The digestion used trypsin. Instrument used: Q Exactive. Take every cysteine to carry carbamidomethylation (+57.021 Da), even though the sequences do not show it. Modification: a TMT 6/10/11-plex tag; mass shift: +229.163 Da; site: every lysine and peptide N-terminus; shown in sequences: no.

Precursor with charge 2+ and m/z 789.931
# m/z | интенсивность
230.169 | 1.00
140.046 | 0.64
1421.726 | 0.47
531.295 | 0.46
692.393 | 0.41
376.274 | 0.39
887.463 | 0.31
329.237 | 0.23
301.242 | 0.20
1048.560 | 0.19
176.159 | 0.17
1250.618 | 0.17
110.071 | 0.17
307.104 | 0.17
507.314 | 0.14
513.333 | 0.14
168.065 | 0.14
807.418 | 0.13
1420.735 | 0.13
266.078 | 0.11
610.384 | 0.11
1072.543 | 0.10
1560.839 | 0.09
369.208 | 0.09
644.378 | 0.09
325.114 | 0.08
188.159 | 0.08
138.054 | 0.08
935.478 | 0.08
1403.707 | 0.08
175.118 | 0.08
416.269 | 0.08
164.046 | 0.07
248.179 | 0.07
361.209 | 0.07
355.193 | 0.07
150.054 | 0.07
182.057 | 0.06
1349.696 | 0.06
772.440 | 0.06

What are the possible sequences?
- VSDLQDGQMK | 99%

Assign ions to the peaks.
- y1, 376.274
- y2, 507.314
- y4, 692.393
- y5, 807.418
- y6, 935.478
- y7, 1048.560
- y9, 1250.618
- b1, 329.237
- b2, 416.269
- b3, 531.295
- b4, 644.378
- b5, 772.440
- b6, 887.463
- b8, 1072.543
- a1, 301.242
- cleaved tag, 230.169

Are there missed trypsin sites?
None present.

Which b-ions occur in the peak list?
b1, b2, b3, b4, b5, b6 and b8.

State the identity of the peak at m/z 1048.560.
What appears at m/z 1048.560 is y7, namely the last 7 residues (LQDGQMK), charge 1+.